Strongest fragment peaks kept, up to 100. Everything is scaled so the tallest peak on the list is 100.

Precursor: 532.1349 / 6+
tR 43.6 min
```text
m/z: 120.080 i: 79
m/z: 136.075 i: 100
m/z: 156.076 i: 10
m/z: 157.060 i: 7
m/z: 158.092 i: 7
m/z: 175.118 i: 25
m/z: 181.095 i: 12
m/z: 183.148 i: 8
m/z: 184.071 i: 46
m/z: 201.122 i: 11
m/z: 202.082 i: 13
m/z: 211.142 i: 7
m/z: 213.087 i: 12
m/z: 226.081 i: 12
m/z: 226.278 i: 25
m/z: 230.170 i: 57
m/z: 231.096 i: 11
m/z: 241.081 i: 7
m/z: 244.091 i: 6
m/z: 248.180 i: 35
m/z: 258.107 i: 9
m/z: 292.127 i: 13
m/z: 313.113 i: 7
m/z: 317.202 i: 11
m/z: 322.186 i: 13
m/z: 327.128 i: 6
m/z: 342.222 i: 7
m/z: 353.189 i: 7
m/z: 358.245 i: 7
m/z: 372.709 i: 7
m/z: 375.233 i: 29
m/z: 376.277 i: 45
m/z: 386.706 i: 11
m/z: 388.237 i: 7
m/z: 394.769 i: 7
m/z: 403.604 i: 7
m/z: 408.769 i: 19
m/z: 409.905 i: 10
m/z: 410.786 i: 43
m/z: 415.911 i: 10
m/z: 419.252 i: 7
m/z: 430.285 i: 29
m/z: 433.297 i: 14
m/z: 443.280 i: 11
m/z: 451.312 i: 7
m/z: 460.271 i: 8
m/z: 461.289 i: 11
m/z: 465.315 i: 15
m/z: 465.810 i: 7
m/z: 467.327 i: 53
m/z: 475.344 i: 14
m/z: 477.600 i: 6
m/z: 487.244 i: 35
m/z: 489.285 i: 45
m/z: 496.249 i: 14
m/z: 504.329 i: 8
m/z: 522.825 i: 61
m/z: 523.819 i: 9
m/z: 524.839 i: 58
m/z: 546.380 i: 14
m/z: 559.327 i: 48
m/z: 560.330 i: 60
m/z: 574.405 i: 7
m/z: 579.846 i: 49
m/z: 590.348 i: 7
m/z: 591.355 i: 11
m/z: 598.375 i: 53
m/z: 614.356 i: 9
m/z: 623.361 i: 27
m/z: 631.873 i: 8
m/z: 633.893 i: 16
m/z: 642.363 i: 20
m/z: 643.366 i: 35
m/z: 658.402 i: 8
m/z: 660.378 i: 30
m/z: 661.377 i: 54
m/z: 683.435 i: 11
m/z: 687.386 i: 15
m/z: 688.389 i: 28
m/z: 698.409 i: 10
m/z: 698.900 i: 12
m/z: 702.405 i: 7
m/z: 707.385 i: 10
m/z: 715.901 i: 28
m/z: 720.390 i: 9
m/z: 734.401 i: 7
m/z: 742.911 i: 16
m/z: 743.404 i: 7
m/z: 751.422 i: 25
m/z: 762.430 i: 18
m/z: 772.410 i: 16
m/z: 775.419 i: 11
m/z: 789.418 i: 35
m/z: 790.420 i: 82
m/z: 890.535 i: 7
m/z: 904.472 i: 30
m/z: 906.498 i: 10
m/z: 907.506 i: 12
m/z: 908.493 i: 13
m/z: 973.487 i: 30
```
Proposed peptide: (+229.16)-K(+229.16)QTIDNSQGAYQEAFDISK(+229.16)K(+229.16)
Chance of being right: 0.99
Modified residues: a TMT 6/10/11-plex tag on the N-terminus, a TMT 6/10/11-plex tag on K1, a TMT 6/10/11-plex tag on K19 and a TMT 6/10/11-plex tag on K20
Molecular formula: C130[13C]16H235N31[15N]4O43
Monoisotopic mass: 3186.7696 Da
Bonds covered: 16 of 19
Taxon: Homo sapiens
Order not fixed by the main ion series: K1-Q2, Y11-Q12, S18-K19
Fragment annotation:
Imm-F: 120.080
Imm-Y: 136.075
whole tag: 230.170
internal-GAY: 292.127
b2++: 358.245
y1: 376.277
b3++: 408.769
y3++: 410.786
b4++: 465.315
y4++: 467.327
b5++: 522.825
y5++: 524.839
b6++: 579.846
y6++: 598.375
b7-H2O++: 614.356
b7++: 623.361
y7++: 633.893
b8++: 687.386
y8++: 698.409
b9-NH3++: 707.385
b9++: 715.901
b10-NH3++: 742.911
b10++: 751.422

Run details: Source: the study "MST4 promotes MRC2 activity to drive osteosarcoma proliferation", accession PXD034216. The sample originates from Homo sapiens. Enzymatic digestion was performed using trypsin. Spectra were acquired by HCD fragmentation; the instrument was Orbitrap Fusion.